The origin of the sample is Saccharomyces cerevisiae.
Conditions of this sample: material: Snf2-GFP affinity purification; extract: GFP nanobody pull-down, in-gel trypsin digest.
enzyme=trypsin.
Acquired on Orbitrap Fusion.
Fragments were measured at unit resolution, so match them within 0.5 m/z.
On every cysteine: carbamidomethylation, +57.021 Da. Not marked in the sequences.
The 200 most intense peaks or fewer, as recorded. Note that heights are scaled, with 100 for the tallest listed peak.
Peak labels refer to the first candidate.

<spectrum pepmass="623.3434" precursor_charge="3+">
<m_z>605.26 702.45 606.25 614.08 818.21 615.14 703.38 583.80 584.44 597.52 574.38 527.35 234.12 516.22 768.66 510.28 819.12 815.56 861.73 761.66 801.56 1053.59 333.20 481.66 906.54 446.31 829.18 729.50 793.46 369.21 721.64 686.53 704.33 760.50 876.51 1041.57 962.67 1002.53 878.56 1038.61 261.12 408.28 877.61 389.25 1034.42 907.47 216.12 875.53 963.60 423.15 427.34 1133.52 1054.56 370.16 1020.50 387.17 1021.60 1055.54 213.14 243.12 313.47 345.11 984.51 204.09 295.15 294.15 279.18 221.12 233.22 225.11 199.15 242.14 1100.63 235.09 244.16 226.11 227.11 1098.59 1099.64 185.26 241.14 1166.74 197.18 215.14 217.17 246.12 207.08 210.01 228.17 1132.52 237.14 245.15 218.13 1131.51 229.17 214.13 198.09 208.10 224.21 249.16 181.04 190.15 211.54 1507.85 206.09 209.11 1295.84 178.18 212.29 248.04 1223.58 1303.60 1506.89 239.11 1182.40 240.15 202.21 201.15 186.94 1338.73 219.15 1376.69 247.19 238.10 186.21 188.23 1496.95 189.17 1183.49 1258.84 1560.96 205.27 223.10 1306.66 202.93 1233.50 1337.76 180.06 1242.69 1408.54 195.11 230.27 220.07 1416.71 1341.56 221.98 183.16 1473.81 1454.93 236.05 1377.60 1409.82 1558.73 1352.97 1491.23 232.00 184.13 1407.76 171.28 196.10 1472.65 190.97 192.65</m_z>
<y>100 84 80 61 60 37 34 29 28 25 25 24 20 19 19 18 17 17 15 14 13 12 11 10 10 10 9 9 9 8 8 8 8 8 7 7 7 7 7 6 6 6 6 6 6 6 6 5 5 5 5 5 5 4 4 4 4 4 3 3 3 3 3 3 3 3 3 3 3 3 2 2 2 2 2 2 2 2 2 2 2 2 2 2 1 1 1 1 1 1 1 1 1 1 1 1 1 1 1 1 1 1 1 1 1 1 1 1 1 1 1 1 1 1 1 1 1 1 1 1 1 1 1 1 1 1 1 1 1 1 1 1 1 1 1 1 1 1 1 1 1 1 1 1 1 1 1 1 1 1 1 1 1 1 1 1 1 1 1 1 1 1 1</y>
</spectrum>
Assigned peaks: 234.12 is y2, 333.20 is y3, 446.31 is y4, 574.38 is y5, 702.45 is y7, 815.56 is y8, 408.28 is y8²⁺, 962.67 is y9, 481.66 is y9²⁺, 793.46 is b7, 906.54 is b8, 1053.59 is b9, 527.35 is b9²⁺, 583.80 is b10²⁺, 768.66 is b14²⁺, 818.21 is b15²⁺, 861.73 is b16²⁺, 703.38 is y7 M+1, 907.47 is b8 M+1, 963.60 is y9 M+1, 1054.56 is b9 M+1
Match: (fo)-KSGYSEIIFLGAQIVSK
Confidence: 80%
Next best: KS(fo)GYSEIIFLGAQIVSK [10%]
Organism: Saccharomyces cerevisiae; Precursor neutral mass: 1867.008 Da